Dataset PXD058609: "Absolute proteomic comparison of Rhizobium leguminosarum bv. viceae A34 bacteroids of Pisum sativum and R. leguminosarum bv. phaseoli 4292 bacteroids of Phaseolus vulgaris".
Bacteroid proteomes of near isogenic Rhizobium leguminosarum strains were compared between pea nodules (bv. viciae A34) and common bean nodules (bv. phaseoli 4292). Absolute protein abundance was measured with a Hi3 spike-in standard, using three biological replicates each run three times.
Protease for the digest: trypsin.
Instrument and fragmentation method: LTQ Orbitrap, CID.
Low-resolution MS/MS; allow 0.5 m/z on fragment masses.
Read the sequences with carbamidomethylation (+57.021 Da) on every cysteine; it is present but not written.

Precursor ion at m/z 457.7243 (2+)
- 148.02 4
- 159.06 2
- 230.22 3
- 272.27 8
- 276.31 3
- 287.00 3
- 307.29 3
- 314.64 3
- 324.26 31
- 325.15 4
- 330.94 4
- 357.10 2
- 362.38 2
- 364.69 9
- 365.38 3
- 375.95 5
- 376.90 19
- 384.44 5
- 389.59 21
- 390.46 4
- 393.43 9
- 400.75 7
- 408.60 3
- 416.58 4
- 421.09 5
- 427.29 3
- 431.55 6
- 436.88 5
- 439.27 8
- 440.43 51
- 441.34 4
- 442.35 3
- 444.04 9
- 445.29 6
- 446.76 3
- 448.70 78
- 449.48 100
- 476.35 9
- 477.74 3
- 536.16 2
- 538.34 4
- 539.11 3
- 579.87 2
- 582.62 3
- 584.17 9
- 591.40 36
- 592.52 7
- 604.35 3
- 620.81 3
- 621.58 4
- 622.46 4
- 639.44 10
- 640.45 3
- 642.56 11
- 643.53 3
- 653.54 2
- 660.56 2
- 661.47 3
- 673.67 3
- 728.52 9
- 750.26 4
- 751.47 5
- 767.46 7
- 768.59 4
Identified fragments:
276.31,y2 +KE
476.35,y4 +VT
591.40,y5 +D
728.52,y6 +H
364.69,y6^2+
324.26,b2 +WH
439.27,b3 +D
538.34,b4 +V
639.44,b5 +T
767.46,b6 +K
448.70,precursor-H2O^2+
592.52,y5 M+1
640.45,b5 M+1
768.59,b6 M+1
First choice: WHDVTKE [very strong, 99%]
PTMs: none | Molecular formula: C41H59N11O13 | Theoretical neutral mass: 913.4294 Da | Matched intensity: 36% | Protein match: ABC transporter substrate-binding protein (E0H31_06275, A0A8G2J5N5) | Residues: 522-528 | Neutral mass: 913.434 Da | Residues whose order the peaks leave open: none